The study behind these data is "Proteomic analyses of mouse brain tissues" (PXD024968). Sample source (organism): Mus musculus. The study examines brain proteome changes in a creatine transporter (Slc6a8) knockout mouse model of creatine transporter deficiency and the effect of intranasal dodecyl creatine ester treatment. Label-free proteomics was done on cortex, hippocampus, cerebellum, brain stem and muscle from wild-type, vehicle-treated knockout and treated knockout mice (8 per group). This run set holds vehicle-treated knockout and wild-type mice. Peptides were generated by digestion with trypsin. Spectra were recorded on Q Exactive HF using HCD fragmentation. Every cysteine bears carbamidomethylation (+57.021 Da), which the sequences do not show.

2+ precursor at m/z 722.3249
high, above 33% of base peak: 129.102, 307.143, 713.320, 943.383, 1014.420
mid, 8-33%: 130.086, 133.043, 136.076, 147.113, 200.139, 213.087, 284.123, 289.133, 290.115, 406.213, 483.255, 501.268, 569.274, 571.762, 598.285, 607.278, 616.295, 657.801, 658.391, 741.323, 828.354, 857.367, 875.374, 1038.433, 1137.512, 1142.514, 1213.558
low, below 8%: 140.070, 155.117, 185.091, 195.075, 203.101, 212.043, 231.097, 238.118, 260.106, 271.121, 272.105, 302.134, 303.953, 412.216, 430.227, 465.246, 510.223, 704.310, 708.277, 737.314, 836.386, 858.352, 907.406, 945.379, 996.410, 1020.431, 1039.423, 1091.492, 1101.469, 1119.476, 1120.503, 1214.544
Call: ETAKADSGDYVCK (99%)
Mods: only the fixed ones
Calculated mass: 1442.6348 Da
Mass error: +0.3 ppm
Matched intensity: 86%
Source protein: Titin (Ttn, A2ASS6)
Organism: Mus musculus
Annotation:
129.102 y1-H2O
130.086 y1-NH3
133.043 imm C(cam)
136.076 imm Y
147.113 y1
200.139 internal-AK
203.101 a2
213.087 b2-H2O
231.097 b2
260.106 internal-VC
284.123 b3-H2O
289.133 y2-H2O
290.115 y2-NH3
302.134 b3
307.143 y2
406.213 y3
412.216 b4-H2O
430.227 b4
483.255 b5-H2O
501.268 b5
569.274 y4
571.762 y10++
598.285 b6-H2O
607.278 y11++
616.295 b6
657.801 y12++
713.320 prec-H2O++
741.323 y6
828.354 y7
857.367 b9-H2O
858.352 b9-NH3
875.374 b9
943.383 y8
996.410 y9-H2O
1014.420 y9
1020.431 b10-H2O
1038.433 b10
1137.512 b11
1142.514 y10
1213.558 y11